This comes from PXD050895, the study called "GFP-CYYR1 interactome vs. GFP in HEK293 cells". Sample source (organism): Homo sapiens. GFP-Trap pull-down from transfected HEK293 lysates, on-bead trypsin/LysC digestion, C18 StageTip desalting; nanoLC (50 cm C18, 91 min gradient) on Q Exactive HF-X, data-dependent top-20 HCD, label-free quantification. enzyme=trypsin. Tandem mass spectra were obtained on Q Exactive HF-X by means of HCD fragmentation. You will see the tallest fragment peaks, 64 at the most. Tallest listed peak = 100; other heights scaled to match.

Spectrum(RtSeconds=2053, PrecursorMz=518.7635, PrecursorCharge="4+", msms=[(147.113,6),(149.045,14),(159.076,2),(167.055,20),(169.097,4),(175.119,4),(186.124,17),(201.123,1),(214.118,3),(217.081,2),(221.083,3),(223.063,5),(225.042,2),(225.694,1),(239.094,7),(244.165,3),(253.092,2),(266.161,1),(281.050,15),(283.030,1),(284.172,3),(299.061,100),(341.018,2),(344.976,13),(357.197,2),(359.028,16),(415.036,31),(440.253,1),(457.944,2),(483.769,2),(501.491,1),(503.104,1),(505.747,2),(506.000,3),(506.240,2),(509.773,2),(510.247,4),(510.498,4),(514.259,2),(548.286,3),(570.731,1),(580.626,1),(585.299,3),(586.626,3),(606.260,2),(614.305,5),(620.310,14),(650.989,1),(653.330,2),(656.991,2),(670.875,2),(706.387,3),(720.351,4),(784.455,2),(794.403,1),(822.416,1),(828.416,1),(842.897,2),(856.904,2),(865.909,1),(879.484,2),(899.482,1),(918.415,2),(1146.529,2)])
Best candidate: NVTDSLRESEIDKATEHK
Conf.: 99%
Modified residues: none
Molecular formula: C85H142N26O34
Explained intensity: 16%
From protein: Oxysterol-binding protein-related protein 11 (OSBPL11, Q9BXB4)
Peaks accounted for: y1 at 147.113, y2 at 284.172, y4 at 514.259, y5 at 585.299, y6²⁺ at 357.197, y7 at 828.416, y14³⁺ at 548.286, y15³⁺ at 586.626, y16³⁺ at 620.310, y17³⁺ at 653.330, b2 at 214.118, y2-H2O at 266.161, a2 at 186.124